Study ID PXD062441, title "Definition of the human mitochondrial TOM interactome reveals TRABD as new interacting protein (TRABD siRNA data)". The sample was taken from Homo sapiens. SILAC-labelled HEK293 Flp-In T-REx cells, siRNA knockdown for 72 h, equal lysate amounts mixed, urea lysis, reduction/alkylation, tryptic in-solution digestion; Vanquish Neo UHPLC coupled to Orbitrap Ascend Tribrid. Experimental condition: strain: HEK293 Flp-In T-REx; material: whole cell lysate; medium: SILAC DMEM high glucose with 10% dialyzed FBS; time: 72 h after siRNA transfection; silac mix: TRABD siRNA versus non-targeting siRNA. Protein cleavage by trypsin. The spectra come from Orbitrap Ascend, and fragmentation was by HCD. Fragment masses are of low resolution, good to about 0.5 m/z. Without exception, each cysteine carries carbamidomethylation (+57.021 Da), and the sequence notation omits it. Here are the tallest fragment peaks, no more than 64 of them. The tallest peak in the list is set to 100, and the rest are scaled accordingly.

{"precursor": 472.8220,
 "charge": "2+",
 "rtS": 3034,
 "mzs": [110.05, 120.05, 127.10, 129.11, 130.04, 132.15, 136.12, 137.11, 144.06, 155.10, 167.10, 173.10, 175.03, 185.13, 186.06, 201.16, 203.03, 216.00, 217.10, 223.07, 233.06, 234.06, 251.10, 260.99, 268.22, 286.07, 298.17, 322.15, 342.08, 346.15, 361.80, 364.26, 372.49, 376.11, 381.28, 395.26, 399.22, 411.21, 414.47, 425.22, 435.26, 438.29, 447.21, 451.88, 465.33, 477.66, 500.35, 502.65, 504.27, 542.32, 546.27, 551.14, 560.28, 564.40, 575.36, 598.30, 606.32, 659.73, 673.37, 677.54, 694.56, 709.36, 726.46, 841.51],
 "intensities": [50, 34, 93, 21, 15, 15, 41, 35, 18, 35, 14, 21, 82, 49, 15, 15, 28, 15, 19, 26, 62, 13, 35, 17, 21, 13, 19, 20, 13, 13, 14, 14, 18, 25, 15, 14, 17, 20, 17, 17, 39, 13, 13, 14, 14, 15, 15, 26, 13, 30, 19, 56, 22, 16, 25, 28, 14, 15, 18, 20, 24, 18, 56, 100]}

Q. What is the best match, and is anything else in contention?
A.
- HLLTVLLK(+8) (99%)

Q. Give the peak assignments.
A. {"y1": 155.10, "a2": 223.07, "b2-H2O or b4(2+)": 233.06, "b2": 251.10, "y2": 268.22, "b3-H2O": 346.15, "b3": 364.26, "y3": 381.28, "b4-H2O": 447.21, "b4": 465.33, "b5-H2O": 546.27, "b5 or y5-NH3": 564.40, "b6 or y6-NH3": 677.54, "y6": 694.56}

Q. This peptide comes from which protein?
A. E3 ubiquitin-protein ligase UBR4 (UBR4, Q5T4S7), residues 4503 to 4510.